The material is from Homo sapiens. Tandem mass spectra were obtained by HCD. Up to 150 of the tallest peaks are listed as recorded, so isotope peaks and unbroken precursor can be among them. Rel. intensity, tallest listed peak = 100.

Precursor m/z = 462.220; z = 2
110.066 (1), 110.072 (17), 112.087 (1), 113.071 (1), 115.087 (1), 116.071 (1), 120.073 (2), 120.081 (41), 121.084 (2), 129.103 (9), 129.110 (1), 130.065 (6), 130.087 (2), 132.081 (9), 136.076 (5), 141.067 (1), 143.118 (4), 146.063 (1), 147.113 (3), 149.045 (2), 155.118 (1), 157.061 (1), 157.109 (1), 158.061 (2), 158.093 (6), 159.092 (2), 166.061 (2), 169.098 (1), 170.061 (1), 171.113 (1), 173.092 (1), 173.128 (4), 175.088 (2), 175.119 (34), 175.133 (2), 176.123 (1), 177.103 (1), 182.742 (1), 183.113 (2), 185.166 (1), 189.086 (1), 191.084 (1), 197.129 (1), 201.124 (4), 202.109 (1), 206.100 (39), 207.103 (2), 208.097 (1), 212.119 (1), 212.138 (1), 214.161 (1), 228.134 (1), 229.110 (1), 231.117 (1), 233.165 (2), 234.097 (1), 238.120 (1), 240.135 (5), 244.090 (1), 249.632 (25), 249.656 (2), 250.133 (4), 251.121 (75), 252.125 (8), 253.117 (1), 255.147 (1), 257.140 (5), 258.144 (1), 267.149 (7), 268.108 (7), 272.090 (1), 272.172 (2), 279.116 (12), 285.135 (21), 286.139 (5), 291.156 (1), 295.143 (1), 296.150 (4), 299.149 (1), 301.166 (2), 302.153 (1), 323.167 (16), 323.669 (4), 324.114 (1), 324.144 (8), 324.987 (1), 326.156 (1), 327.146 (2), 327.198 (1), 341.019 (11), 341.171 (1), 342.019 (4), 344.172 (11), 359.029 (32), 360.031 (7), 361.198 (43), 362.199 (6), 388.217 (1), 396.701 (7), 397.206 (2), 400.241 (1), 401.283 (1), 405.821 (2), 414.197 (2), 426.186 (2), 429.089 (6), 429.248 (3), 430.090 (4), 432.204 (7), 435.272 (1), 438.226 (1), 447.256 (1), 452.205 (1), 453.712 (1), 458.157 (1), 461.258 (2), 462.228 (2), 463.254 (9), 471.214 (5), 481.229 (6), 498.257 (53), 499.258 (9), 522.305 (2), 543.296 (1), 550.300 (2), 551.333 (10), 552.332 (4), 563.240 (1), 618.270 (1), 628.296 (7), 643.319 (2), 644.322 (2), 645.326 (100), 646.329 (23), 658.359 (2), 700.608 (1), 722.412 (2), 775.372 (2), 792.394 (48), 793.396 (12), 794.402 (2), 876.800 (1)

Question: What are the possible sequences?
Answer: {"MFFHWR": "98%"}

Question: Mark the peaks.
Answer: 110.072 (immonium H) | 112.087 (immonium R-NH3) | 120.081 (immonium F) | 121.084 (immonium F iso1) | 157.109 (y(1)-H2O) | 158.093 (y(1)-NH3) | 159.092 (immonium W) | 175.119 (y(1)) | 176.123 (y(1) iso1) | 251.121 (a(2)) | 252.125 (a(2) iso1) | 257.140 (int. FH-CO) | 258.144 (int. FH-CO iso1) | 267.149 (int. FF-CO) | 279.116 (b(2)) | 285.135 (int. FH) | 286.139 (int. FH iso1) | 295.143 (int. FF) | 296.150 (int. HW-CO) | 323.167 (y(4)(2+)) | 323.669 (y(4)(2+) iso1) | 324.144 (int. HW) | 344.172 (y(2)-NH3) | 361.198 (y(2)) | 362.199 (y(2) iso1) | 396.701 (y(5)(2+)) | 397.206 (y(5)(2+) iso1) | 426.186 (b(3)) | 432.204 (int. FFH) | 453.712 (p-NH3(2+)) | 471.214 (int. FHW) | 481.229 (y(3)-NH3) | 498.257 (y(3)) | 499.258 (y(3) iso1) | 563.240 (b(4)) | 628.296 (y(4)-NH3) | 645.326 (y(4)) | 646.329 (y(4) iso1) | 775.372 (y(5)-NH3) | 792.394 (y(5)) | 793.396 (y(5) iso1) | 794.402 (y(5) iso2)

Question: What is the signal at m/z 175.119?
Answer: m/z 175.119, ion y(1), the last residue (R), charge 1+.

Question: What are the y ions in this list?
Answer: y1, y2, y3, y4 and y5.

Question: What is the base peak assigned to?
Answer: m/z 645.326 is due to y(4), that is, the last 4 residues (FHWR), charge 1+.